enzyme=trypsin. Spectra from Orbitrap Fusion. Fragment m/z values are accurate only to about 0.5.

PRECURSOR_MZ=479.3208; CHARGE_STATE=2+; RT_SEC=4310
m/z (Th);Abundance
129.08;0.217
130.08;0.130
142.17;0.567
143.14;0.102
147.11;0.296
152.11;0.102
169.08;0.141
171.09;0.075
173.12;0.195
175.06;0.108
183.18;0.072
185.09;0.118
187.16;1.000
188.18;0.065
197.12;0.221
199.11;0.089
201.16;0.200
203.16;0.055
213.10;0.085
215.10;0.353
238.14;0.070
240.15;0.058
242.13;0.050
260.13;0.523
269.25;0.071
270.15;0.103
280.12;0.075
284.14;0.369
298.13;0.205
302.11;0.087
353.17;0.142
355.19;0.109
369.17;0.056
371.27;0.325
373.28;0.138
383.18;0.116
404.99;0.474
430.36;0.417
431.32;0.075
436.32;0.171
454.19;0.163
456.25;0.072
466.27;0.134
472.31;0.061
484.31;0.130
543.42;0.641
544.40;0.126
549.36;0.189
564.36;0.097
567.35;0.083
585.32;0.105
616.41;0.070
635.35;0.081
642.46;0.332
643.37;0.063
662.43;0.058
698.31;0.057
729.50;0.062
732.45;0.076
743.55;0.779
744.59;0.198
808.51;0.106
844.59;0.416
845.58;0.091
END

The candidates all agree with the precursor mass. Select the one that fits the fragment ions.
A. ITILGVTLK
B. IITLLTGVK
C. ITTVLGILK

Candidate C, ITTVLGILK.

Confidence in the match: 99%
Assignments:
- 129.08: y1-H2O
- 147.11: y1
- 187.16: a2
- 197.12: b2-H2O
- 215.10: b2
- 242.13: y2-H2O
- 260.13: y2
- 298.13: b3-H2O
- 355.19: y3-H2O
- 373.28: y3
- 430.36: y4
- 431.32: y4 13C
- 543.42: y5
- 544.40: y5 13C
- 567.35: b6-H2O
- 585.32: b6
- 642.46: y6
- 643.37: y6 13C
- 698.31: b7
- 743.55: y7
- 744.59: y7 13C
- 844.59: y8
- 845.58: y8 13C